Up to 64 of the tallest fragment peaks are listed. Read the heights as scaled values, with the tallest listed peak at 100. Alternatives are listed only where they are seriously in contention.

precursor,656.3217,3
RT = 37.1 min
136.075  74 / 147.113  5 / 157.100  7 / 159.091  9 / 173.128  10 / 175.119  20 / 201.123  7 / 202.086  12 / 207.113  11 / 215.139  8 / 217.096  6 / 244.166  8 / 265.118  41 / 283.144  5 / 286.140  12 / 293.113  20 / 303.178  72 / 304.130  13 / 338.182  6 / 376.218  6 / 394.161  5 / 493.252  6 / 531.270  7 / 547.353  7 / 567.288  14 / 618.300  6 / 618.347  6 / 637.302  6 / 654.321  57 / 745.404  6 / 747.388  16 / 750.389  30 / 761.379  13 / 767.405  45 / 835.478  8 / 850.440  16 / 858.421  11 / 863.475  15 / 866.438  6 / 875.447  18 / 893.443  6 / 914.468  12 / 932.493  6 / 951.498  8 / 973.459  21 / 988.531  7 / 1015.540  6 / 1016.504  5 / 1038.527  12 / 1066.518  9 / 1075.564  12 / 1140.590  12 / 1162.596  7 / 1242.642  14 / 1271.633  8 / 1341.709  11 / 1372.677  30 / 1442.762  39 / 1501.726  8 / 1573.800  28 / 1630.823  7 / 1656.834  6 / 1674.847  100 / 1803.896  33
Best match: YETMTVLRPDITEDQR (99%)
PTMs: none | Elemental formula: C83H135N23O30S | Mass error: -1.7 ppm | Share of listed intensity explained: 50% | Source protein: Plastid ribosomal protein S6 (LOC112292745, A0A2K1JDI7) | Stretches of unproven order: L7-R8, P9-D10, I11-D14
Ion assignments: y1 +R (175.119), y2 +Q (303.178), y6 (761.379), y8 +PD (973.459), y10 +LR (1242.642), y11 +V (1341.709), y12 +T (1442.762), y13 +M (1573.800), y14 +T (1674.847), y15 +E (1803.896), b2 +YE (293.113), b3 +T (394.161), y14-H2O (1656.834), y15-H2O^2 (893.443), a2 (265.118), internal-TV-CO (173.128), internal-TV (201.123), internal-IT (215.139), imm Y (136.075)
Probable second peptide in the scan: FSSLQEELSAAK [z=2] - y1 (147.113), y4 (376.218), y6 (618.347), y7 (747.388), y8 (875.447), y9 (988.531), y10 (1075.564), y11 (1162.596)

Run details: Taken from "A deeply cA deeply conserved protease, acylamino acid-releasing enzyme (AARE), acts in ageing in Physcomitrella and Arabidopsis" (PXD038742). Protonema extracts; anti-GFP (GFP-Trap) immunoprecipitation of Citrine-tagged AARE; SDS-PAGE band excision or on-bead trypsin digestion, C18 StageTips; nanoLC-MS/MS on Orbitrap Q Exactive Plus; Mascot and MaxQuant label-free quantification. Experimental condition: organism: Physcomitrella patens. The sample was digested using trypsin.